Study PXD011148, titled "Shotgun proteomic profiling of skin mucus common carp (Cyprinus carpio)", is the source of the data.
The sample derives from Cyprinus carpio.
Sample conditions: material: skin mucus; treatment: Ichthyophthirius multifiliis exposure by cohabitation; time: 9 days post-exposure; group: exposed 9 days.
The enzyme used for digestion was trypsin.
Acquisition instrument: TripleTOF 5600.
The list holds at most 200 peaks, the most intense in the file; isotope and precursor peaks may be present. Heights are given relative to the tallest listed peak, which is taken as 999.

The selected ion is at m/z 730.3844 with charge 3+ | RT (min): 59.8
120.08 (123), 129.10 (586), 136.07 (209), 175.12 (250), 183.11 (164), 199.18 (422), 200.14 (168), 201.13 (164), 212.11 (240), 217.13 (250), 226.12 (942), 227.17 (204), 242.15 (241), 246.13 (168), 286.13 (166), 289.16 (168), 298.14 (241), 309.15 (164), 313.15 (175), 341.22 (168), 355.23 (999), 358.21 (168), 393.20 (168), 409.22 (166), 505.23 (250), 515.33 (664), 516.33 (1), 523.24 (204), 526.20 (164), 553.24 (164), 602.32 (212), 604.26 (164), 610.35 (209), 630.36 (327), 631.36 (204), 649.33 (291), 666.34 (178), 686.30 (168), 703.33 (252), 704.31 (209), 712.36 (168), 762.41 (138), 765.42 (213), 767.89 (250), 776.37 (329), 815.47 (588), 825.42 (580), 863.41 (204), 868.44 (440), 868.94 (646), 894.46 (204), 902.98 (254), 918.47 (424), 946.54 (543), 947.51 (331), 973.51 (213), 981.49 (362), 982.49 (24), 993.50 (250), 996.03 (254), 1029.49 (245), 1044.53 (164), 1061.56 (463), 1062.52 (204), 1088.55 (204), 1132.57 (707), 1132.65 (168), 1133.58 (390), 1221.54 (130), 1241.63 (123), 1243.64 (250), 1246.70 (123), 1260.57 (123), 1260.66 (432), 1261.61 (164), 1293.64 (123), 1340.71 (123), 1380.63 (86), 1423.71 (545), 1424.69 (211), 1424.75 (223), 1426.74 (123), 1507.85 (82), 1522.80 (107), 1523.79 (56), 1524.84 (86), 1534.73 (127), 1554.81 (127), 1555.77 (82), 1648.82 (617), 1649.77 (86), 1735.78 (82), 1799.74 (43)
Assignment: LLQVSPQYQADMGKDLLNR, probability 99%
Formula: C95H157N27O30S
Calculated mass: 2188.1310 Da
Share of listed intensity explained: 40%
Bond coverage: 16 of 18
Neutral mass: 2188.131 Da
Fragment ions: y1 (175.12), y2 (289.16), y4 (515.33), y5 (630.36), y7 (815.47), y8 (946.54), y9 (1061.56), y10 (1132.57), y11 (1260.66), y12 (1423.71), y12++ (712.36), y13++ (776.37), y14 (1648.82), y15++ (868.44), b2 (227.17), b3 (355.23), b11 (1243.64), b16++ (894.46), y9-NH3 (1044.53), y13-NH3 (1534.73), a2 (199.18), int LQV (341.22), Imm-Y (136.07), y4 M+1 (516.33), y10 M+1 (1133.58)